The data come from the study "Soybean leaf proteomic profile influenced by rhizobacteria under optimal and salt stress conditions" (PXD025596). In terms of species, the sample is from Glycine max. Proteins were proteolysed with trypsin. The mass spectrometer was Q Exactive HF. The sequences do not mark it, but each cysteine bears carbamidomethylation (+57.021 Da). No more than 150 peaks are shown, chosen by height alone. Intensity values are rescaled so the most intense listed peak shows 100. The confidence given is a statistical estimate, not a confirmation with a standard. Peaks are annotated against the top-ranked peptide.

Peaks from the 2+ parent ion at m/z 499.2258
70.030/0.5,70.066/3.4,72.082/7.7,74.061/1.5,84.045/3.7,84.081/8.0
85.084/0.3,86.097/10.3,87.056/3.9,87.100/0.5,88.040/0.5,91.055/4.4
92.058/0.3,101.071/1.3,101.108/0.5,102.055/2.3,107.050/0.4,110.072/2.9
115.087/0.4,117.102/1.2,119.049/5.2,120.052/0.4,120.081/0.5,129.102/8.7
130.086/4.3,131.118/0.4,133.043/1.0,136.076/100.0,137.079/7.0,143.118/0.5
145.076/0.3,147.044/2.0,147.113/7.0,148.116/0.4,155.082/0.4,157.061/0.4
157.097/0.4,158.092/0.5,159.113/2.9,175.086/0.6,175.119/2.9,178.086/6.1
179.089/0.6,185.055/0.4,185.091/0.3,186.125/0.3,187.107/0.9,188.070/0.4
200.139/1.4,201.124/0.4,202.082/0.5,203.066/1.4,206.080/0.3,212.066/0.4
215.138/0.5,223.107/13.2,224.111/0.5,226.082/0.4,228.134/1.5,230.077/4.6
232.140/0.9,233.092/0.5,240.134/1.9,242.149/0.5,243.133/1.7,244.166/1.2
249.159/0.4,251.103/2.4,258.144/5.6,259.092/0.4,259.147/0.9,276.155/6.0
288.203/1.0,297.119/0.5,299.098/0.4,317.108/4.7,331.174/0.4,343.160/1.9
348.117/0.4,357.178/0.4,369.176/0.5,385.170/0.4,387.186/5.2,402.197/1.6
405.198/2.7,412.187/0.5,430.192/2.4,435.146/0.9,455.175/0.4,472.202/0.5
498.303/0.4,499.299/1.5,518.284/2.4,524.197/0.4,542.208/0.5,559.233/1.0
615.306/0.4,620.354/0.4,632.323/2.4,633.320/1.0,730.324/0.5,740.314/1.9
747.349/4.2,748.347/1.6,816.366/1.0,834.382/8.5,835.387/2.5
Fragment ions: immonium Y (136.076); a2 (223.107); immonium L/I (86.097); y1-H2O (129.102); y7 (834.382); immonium K-NH3 (84.081); y1 (147.113); immonium Y isotope (137.079); y2 (276.155); y2-H2O (258.144); y3-H2O (387.186); int SDN (317.108); int DN (230.077); y1-NH3 (130.086); y6 (747.349); immonium N (87.056); immonium E-H2O (84.045); y3 (405.198); y7 isotope (835.387); b2 (251.103); y5 (632.323); int SDNL (430.192); y4 (518.284); immonium E (102.055); int DNL (343.160); int LE (243.133); y6 isotope (748.347); int NL (228.134); int SD (203.066); int NL-CO (200.139); y7-H2O (816.366); y5 isotope (633.320); y2-H2O isotope (259.147); immonium L/I isotope (87.100); a2 isotope (224.111); b2-H2O (233.092); int DNLE (472.202); int LE-CO (215.138); y6-NH3 (730.324); immonium D (88.040); int DN-CO (202.082); immonium K (101.108); int SDN-H2O (299.098); int EE (259.092); y1 isotope (148.116); b3-H2O (348.117); int NLE (357.178); int SD-H2O (185.055); immonium K-NH3 isotope (85.084)
Best match: YSDNLEEK 0.99
Theoretical neutral mass: 996.4400 Da
Intensity explained: 78%
Bond coverage: 7 of 7
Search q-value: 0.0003
Protein match: Cytochrome b561 domain-containing protein (LOC100793792, A0A0R0GNA8)
Location: 139-146
Neutral mass: 996.437 Da
Order taken from the database: none